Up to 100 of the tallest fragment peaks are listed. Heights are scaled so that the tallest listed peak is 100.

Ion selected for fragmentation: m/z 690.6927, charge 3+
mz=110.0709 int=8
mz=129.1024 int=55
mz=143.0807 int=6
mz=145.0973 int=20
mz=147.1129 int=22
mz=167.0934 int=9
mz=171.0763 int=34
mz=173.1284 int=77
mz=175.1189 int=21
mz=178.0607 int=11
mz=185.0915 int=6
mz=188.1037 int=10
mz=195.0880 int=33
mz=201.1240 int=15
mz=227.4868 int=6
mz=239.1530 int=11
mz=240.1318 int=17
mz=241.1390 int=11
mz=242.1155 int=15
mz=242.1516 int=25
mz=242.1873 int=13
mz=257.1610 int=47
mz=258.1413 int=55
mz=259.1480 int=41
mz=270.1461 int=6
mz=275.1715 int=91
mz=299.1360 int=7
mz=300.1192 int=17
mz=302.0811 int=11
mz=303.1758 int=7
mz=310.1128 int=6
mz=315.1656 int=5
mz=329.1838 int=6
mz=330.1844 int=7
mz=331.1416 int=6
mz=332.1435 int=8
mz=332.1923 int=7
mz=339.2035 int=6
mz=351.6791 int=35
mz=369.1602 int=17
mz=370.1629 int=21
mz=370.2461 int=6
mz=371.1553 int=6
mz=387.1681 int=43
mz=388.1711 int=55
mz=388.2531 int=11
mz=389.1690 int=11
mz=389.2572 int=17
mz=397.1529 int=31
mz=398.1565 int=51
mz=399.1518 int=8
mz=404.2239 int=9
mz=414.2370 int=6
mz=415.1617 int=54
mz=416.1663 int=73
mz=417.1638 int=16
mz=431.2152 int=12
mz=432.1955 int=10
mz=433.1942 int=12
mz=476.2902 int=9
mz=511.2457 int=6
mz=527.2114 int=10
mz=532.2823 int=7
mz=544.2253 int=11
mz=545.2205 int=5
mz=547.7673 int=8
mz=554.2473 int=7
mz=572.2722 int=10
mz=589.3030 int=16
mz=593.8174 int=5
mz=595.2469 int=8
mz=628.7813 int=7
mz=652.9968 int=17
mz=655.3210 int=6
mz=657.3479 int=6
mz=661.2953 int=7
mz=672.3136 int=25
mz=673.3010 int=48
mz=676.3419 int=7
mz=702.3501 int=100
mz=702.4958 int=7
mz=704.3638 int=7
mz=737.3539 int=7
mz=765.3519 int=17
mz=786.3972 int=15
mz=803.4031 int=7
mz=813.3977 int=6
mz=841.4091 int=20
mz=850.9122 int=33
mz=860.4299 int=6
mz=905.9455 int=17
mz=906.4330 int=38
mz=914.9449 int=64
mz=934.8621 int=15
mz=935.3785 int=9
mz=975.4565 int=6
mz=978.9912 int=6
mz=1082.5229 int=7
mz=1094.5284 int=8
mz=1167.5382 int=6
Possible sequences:
#1 LKQEEEQVQREEQLQR (0.90)
Mods: none
Elemental formula: C85H144N28O32
Share of listed intensity explained: 13%
Bond coverage: 7 of 15
Neutral mass: 2069.056 Da
Order taken from the database: Q7-L14
Identified fragments:
- 175.1189: y1
- 241.1390: b4-H2O^2+
- 242.1873: b2
- 303.1758: y2
- 370.2461: b3
- 652.9968: y15^3+
- 657.3479: y10^2+
- 786.3972: y12^2+
- 850.9122: y13^2+
- 905.9455: y14-H2O^2+
- 906.4330: y14-NH3^2+
- 914.9449: y14^2+
- 978.9912: y15^2+

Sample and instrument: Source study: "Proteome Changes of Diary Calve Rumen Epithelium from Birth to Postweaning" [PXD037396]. Taxonomy: Bos taurus. Conditions of this sample: strain: Holstein; material: rumen epithelium. Proteins were digested with trypsin. Spectra were recorded on Q Exactive HF using HCD fragmentation.